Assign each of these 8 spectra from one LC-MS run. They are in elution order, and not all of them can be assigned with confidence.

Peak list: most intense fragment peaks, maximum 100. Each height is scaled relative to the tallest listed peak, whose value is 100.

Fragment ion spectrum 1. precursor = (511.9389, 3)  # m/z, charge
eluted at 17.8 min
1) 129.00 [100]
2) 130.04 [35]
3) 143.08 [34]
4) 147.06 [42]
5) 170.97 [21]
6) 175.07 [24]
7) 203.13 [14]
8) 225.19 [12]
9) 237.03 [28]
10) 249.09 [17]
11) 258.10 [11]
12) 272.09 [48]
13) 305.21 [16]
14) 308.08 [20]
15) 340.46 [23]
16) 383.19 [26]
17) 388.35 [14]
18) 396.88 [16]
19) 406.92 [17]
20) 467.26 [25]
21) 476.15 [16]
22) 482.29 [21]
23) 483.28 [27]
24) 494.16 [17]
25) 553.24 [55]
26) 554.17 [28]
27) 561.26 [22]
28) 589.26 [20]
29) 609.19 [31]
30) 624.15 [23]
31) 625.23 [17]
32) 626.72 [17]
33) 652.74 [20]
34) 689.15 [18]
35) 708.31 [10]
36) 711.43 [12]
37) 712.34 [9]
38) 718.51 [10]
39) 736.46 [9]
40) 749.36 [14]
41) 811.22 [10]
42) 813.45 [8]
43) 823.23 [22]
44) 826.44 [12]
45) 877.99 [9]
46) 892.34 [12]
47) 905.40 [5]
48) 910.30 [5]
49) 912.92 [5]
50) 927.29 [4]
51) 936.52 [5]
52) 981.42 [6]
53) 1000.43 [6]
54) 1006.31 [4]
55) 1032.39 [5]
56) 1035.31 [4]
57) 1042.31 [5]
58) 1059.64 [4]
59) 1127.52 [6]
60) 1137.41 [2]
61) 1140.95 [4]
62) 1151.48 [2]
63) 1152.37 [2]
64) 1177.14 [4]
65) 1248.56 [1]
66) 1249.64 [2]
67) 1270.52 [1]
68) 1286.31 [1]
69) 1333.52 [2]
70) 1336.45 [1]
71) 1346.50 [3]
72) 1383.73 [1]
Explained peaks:
| m/z | ion |
|---|---|
| 129.00 | y1-H2O |
| 143.08 | a2 |
| 147.06 | y1 |
| 170.97 | b2 |
| 305.21 | b6²⁺ |
| 383.19 | y3 |
| 476.15 | b5-H2O |
| 482.29 | y4 or b10-H2O²⁺ |
| 494.16 | b5 |
| 553.24 | y5 |
| 609.19 | b6 |
| 708.31 | b7 |
| 711.43 | y7 |
| 823.23 | b8 |
| 826.44 | y8 |
| 892.34 | b9-H2O |
| 910.30 | b9 |
| 981.42 | b10 |
| 1127.52 | y11 |
| 1151.48 | b12 |
| 1270.52 | b13-H2O |
| 1346.50 | y13-NH3 |
Shortlist: {"VAVHSDVDSAAVHVK": "99%"}

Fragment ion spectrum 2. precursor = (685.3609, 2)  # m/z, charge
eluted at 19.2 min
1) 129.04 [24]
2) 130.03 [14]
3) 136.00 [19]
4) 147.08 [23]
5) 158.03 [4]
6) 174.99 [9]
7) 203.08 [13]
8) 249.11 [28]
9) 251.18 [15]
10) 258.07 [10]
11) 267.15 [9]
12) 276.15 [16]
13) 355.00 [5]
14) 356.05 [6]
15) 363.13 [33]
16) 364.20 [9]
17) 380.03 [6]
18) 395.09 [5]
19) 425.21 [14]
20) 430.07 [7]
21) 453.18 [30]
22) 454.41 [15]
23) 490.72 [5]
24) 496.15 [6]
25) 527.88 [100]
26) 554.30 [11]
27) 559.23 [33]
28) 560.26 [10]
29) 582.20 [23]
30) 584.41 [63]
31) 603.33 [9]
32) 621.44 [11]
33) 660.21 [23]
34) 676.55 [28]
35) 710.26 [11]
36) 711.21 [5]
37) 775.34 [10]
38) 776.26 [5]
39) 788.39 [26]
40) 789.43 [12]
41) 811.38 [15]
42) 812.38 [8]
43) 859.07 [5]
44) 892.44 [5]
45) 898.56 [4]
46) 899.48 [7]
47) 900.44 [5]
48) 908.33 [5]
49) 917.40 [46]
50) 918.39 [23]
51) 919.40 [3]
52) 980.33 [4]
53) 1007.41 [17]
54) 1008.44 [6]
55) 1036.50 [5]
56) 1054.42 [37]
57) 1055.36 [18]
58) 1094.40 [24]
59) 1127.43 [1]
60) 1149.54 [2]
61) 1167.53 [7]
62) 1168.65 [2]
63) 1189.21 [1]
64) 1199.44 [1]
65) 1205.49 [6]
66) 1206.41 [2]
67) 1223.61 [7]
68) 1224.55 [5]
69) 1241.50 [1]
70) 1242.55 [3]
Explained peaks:
| m/z | ion |
|---|---|
| 129.04 | y1-H2O |
| 147.08 | y1 |
| 174.99 | a2 |
| 203.08 | b2 |
| 258.07 | y2-H2O |
| 276.15 | y2 |
| 363.13 | y3 |
| 364.20 | y3 13C |
| 425.21 | a4 |
| 453.18 | b4 |
| 527.88 | y9²⁺ |
| 554.30 | a5 |
| 559.23 | y5 |
| 560.26 | y5 13C |
| 582.20 | b5 |
| 584.41 | y10²⁺ |
| 660.21 | y6 |
| 676.55 | precursor-H2O²⁺ |
| 710.26 | b6 |
| 711.21 | b6 13C |
| 788.39 | y7 |
| 789.43 | y7 13C |
| 811.38 | b7 |
| 812.38 | b7 13C |
| 899.48 | y8-H2O |
| 908.33 | b8 |
| 917.40 | y8 |
| 918.39 | y8 13C |
| 1007.41 | b9 |
| 1008.44 | b9 13C |
| 1036.50 | y9-H2O |
| 1054.42 | y9 |
| 1055.36 | y9 13C |
| 1094.40 | b10 |
| 1149.54 | y10-H2O |
| 1167.53 | y10 |
| 1168.65 | y10 13C |
| 1205.49 | b11-H2O |
| 1206.41 | b11-H2O 13C |
| 1223.61 | b11 |
| 1224.55 | b11 13C |
Shortlist: {"CVLHEKTPVSEK": "99%"}

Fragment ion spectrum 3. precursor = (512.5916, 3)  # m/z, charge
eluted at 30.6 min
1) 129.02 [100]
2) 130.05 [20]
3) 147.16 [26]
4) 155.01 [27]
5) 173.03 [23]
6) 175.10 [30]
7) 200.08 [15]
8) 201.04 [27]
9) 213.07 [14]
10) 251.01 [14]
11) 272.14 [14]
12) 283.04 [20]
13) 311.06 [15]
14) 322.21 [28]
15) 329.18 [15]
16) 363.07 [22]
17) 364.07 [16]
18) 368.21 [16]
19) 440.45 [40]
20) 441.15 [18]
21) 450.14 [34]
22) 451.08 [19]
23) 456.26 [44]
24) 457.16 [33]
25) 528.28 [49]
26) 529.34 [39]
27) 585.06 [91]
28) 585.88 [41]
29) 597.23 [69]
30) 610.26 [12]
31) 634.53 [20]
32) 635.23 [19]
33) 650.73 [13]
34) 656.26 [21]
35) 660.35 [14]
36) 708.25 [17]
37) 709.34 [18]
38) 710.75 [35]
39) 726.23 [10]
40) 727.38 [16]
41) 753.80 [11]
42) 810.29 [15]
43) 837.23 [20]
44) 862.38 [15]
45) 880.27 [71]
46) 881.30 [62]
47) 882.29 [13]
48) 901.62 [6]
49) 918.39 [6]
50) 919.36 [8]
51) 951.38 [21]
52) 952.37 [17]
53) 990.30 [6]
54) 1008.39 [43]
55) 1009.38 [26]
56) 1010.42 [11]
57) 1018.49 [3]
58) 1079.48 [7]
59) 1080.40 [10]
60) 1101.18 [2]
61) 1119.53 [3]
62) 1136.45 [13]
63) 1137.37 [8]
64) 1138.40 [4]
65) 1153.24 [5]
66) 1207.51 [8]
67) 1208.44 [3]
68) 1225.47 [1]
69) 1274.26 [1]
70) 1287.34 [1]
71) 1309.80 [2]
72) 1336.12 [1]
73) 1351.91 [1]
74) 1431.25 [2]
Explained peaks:
| m/z | ion |
|---|---|
| 175.10 | y1 |
| 200.08 | b2 |
| 201.04 | b4²⁺ |
| 311.06 | b3-H2O |
| 322.21 | y2 |
| 329.18 | b3 |
| 440.45 | y7²⁺ |
| 450.14 | y3 |
| 528.28 | b6 |
| 597.23 | y4 |
| 656.26 | b8 |
| 708.25 | y5-H2O |
| 709.34 | y5-NH3 or b9-H2O |
| 726.23 | y5 |
| 727.38 | b9 |
| 810.29 | b10 |
| 862.38 | y7-H2O |
| 880.27 | y7 |
| 951.38 | y8 |
| 990.30 | y9-H2O |
| 1008.39 | y9 |
| 1009.38 | y9 13C |
| 1079.48 | y10 |
| 1119.53 | y11-NH3 |
| 1136.45 | y11 |
| 1137.37 | y11 13C |
| 1207.51 | y12 |
| 1208.44 | y12 13C |
Shortlist: {"KAEAGAGAAT[Dehydrated]EFQFR": "75%", "KAEAGAGAATE[Dehydrated]FQFR": "15%"}
Localization is not certain.

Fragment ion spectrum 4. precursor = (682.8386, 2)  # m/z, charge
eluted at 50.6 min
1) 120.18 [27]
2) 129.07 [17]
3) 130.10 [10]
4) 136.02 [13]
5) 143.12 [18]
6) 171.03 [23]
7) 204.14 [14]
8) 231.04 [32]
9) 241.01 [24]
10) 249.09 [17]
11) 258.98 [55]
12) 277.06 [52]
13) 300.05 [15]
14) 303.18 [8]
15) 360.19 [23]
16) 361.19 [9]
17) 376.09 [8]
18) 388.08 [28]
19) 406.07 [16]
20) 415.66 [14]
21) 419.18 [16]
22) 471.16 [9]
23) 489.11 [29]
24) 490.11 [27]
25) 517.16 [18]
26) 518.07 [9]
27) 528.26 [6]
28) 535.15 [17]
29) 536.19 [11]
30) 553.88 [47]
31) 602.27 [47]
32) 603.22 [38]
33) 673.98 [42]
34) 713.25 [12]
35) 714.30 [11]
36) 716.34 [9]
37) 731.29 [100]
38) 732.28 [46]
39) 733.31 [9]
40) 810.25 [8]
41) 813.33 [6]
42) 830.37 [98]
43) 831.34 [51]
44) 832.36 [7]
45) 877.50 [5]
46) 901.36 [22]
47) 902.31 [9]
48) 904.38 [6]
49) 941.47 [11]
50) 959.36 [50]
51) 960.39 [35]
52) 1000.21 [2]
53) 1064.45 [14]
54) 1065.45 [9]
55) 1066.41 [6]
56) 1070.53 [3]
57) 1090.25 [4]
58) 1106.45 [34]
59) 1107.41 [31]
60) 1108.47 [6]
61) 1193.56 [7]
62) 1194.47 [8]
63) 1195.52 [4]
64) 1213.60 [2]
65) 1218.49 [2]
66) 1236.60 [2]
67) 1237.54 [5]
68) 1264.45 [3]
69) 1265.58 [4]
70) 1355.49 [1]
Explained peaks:
| m/z | ion |
|---|---|
| 120.18 | imm F |
| 129.07 | y1-H2O |
| 204.14 | y2 |
| 231.04 | a2 |
| 241.01 | b2-H2O |
| 258.98 | b2 |
| 360.19 | y3 |
| 388.08 | b3-H2O |
| 406.07 | b3 |
| 415.66 | y7²⁺ |
| 471.16 | y4-H2O or y8-H2O²⁺ |
| 489.11 | y4 |
| 517.16 | b4-H2O |
| 535.15 | b4 |
| 553.88 | y9²⁺ |
| 602.27 | y5 |
| 673.98 | precursor-H2O²⁺ |
| 713.25 | y6-H2O |
| 731.29 | y6 |
| 732.28 | y6 13C |
| 813.33 | y7-NH3 |
| 830.37 | y7 |
| 831.34 | y7 13C |
| 941.47 | y8-H2O |
| 959.36 | y8 |
| 960.39 | y8 13C |
| 1106.45 | y9 |
Shortlist: {"EEFEVELERGK": "99%"}

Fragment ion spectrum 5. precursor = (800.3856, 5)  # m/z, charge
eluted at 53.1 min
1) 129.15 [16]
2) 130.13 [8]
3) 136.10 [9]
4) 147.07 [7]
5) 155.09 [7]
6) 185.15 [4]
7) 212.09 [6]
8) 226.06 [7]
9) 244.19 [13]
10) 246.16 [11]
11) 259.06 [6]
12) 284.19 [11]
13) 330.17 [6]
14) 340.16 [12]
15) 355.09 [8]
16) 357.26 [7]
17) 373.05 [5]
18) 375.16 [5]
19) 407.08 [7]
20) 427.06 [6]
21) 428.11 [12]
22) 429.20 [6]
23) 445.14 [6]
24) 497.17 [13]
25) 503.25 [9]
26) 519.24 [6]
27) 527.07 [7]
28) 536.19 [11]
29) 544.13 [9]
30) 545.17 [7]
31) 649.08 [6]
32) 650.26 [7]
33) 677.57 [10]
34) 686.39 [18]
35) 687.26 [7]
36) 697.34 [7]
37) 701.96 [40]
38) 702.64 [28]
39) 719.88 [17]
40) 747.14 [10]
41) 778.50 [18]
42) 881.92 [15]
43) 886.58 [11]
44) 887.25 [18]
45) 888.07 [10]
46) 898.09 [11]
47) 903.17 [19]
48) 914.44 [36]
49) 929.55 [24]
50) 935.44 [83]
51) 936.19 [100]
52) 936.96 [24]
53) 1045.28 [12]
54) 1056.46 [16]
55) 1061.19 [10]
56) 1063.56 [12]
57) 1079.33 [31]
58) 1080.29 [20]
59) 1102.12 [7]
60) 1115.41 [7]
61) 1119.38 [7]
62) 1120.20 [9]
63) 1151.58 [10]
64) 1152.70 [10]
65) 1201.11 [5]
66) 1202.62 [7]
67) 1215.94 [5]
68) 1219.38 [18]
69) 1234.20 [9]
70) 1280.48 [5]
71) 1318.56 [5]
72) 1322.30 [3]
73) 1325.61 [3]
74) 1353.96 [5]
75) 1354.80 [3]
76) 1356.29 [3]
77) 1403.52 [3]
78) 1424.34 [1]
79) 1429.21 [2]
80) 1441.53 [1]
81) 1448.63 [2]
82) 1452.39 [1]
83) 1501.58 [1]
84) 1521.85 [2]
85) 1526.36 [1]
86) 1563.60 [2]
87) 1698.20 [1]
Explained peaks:
| m/z | ion |
|---|---|
| 129.15 | y1-H2O |
| 136.10 | imm Y |
| 147.07 | y1 |
| 246.16 | y2 |
| 259.06 | b3 |
| 330.17 | b4 |
| 357.26 | y3-H2O |
| 375.16 | y3 |
| 427.06 | b5-H2O |
| 428.11 | b5-NH3 |
| 445.14 | b5 |
| 503.25 | y4 |
| 544.13 | b6 |
| 650.26 | y5 |
| 677.57 | y12²⁺ |
| 778.50 | y6 |
| 881.92 | b24³⁺ |
| 903.17 | y24³⁺ |
| 935.44 | y25³⁺ |
| 1079.33 | b10 |
| 1080.29 | b10 13C |
| 1151.58 | y20²⁺ or y30³⁺ |
| 1318.56 | a13 |
| 1322.30 | b24²⁺ |
| 1325.61 | y23²⁺ |
| 1403.52 | b14 |
Shortlist: {"SGNADVYENEIPGGQYTNLHFQAHSM[Oxidation]GLGNKFKEVK at M+2": "90%"}

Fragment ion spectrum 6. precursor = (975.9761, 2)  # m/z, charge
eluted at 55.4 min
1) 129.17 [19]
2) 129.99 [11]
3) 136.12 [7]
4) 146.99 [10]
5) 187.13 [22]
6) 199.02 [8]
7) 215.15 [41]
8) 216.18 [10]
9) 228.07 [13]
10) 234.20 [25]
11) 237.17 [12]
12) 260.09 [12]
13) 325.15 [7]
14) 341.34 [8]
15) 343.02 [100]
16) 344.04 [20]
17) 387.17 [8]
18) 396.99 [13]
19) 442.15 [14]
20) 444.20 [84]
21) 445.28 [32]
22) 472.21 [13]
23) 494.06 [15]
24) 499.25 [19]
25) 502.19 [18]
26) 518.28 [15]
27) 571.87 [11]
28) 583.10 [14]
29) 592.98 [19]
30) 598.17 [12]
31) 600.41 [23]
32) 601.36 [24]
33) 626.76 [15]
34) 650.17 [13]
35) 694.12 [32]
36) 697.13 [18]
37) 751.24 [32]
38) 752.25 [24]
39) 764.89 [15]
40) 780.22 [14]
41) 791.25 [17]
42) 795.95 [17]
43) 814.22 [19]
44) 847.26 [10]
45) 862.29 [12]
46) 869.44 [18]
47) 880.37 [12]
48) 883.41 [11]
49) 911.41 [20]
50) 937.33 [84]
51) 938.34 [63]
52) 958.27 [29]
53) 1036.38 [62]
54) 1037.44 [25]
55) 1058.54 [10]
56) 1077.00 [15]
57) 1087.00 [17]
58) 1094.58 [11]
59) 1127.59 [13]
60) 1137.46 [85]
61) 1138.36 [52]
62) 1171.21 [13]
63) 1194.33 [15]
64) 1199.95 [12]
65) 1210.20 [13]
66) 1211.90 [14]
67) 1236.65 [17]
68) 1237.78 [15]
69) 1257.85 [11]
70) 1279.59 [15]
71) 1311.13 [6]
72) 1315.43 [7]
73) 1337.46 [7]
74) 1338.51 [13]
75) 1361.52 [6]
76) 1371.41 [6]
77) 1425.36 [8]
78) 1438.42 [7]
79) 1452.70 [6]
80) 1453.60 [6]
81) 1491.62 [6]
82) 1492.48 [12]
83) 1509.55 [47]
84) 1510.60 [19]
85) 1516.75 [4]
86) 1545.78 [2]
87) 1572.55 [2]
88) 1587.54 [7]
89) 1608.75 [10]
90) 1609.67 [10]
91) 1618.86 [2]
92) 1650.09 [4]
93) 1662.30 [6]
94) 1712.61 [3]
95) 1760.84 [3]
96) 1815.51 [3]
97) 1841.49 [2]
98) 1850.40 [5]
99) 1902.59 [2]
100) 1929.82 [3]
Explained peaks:
| m/z | ion |
|---|---|
| 146.99 | y1 |
| 187.13 | a2 |
| 215.15 | b2 |
| 234.20 | y2 |
| 325.15 | b3-H2O |
| 343.02 | b3 |
| 442.15 | b4 |
| 444.20 | y4 |
| 445.28 | y4 13C |
| 499.25 | b5 |
| 600.41 | y5 |
| 697.13 | b7-H2O |
| 751.24 | y6 |
| 814.22 | b8 |
| 862.29 | y7-H2O |
| 880.37 | y7 |
| 937.33 | y8 |
| 938.34 | y8 13C |
| 1036.38 | y9 |
| 1037.44 | y9 13C |
| 1137.46 | y10 |
| 1138.36 | y10 13C |
| 1236.65 | y11 |
| 1237.78 | y11 13C |
| 1337.46 | y12 |
| 1452.70 | y13 |
| 1453.60 | y13 13C |
| 1491.62 | y14-H2O |
| 1509.55 | y14 |
| 1510.60 | y14 13C |
| 1587.54 | b15-NH3 |
| 1608.75 | y15 |
| 1609.67 | y15 13C |
Shortlist: {"DVQVGDTVTVGEC[Trioxidation]RPLSK": "90%"}

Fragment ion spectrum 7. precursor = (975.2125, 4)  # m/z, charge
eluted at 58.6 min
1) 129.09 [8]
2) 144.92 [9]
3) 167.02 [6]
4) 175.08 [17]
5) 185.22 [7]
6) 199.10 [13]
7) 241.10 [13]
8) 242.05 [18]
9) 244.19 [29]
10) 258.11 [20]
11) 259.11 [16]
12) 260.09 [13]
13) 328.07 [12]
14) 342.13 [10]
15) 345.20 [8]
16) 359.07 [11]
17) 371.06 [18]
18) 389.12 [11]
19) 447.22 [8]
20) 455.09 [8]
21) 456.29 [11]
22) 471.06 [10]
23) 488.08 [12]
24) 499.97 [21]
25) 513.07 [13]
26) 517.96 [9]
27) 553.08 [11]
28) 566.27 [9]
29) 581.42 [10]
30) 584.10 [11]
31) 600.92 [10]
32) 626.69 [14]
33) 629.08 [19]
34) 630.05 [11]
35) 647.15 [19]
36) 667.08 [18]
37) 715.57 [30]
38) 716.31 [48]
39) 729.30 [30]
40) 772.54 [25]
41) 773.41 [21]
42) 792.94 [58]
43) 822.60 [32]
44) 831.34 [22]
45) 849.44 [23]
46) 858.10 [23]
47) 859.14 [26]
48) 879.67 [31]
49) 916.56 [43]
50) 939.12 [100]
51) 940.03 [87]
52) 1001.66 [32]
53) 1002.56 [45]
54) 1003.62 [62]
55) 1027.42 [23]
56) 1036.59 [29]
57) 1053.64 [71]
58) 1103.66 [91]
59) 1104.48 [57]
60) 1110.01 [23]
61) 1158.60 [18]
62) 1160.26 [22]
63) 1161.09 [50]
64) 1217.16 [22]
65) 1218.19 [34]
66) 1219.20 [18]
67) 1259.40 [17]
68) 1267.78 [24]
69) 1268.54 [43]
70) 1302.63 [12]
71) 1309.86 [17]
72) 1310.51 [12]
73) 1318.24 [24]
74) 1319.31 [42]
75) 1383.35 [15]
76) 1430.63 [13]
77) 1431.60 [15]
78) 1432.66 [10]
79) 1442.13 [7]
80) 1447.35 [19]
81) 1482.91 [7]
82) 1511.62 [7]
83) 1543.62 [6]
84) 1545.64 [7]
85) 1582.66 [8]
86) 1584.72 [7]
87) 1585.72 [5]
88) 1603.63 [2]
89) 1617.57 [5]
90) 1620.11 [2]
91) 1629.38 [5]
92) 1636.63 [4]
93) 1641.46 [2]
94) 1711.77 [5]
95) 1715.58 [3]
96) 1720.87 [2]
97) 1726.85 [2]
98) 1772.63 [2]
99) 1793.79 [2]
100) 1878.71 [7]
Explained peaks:
| m/z | ion |
|---|---|
| 129.09 | y1-H2O |
| 144.92 | a2 |
| 242.05 | b3-H2O |
| 244.19 | y2 |
| 371.06 | b4-H2O |
| 389.12 | b4 |
| 629.08 | b6-H2O |
| 647.15 | b6 |
| 716.31 | y12²⁺ |
| 772.54 | y13²⁺ |
| 939.12 | y16²⁺ |
| 1003.62 | y17²⁺ |
| 1103.66 | y19²⁺ |
| 1160.26 | y20²⁺ |
| 1217.16 | y21²⁺ |
| 1267.78 | y22²⁺ |
| 1318.24 | y23²⁺ |
| 1430.63 | y12 |
| 1543.62 | y13 |
Shortlist: {"DGSEEETEQEQTTNLTVEPHVIPNRGPYPYNQPK at M+1": "98%"}

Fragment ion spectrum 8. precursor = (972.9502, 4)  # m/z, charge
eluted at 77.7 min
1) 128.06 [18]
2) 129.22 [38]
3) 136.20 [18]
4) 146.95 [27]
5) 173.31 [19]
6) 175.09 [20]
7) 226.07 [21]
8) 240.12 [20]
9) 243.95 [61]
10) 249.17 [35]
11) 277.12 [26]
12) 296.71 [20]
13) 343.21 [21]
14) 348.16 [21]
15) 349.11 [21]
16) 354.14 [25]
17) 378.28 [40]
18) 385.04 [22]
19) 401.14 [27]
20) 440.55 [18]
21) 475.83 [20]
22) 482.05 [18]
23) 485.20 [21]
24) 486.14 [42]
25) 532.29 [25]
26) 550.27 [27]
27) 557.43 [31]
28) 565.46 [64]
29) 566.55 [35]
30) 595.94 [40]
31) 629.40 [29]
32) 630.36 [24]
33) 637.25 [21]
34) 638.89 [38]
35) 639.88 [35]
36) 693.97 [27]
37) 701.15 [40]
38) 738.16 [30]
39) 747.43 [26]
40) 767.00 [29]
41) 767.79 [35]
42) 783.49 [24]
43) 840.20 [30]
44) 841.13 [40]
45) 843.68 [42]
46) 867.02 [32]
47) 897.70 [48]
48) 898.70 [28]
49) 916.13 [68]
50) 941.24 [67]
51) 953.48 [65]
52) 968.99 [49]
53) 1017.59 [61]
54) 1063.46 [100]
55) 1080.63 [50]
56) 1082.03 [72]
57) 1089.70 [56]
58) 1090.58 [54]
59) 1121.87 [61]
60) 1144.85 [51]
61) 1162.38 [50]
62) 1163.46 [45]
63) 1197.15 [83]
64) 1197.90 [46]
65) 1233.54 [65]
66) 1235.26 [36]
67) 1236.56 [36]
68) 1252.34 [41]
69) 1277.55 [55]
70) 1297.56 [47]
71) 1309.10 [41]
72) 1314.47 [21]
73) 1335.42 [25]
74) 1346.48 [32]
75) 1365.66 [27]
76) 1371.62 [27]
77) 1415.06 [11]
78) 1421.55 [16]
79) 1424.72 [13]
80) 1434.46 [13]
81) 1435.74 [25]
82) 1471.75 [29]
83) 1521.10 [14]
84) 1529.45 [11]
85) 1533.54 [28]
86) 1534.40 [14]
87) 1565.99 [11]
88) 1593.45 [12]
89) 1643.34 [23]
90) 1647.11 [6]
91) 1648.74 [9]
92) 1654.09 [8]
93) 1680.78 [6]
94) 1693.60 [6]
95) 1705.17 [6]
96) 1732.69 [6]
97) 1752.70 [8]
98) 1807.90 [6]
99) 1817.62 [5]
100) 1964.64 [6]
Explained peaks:
| m/z | ion |
|---|---|
| 175.09 | y1 |
| 240.12 | b2-NH3 |
| 401.14 | b4 |
| 485.20 | b5-NH3 |
| 486.14 | y4 |
| 532.29 | y9²⁺ |
| 701.15 | y6 |
| 767.00 | y14²⁺ |
| 916.13 | y8 |
| 1063.46 | y9 |
| 1089.70 | y19²⁺ |
| 1162.38 | y10 |
| 1163.46 | y10 13C |
| 1197.15 | y21²⁺ |
| 1197.90 | b22-H2O²⁺ |
| 1277.55 | b12-H2O |
| 1297.56 | y23²⁺ |
| 1346.48 | y12 |
| 1421.55 | y25²⁺ |
| 1424.72 | b13 |
| 1521.10 | y27²⁺ |
Shortlist: {"QQSGTETDTVTFEASQQQQNFGEALVFTNSQHSSR at M+1": "95%"}

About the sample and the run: Taxon: Xenopus laevis. Recorded for this sample: material: egg extract; extract: biotinylated H3.3 N-terminal tail peptide pull-down, streptavidin beads. Protein cleavage by trypsin. Recorded with HCD fragmentation (instrument: Orbitrap Fusion). The fragment scans are low resolution (about ±0.5 m/z).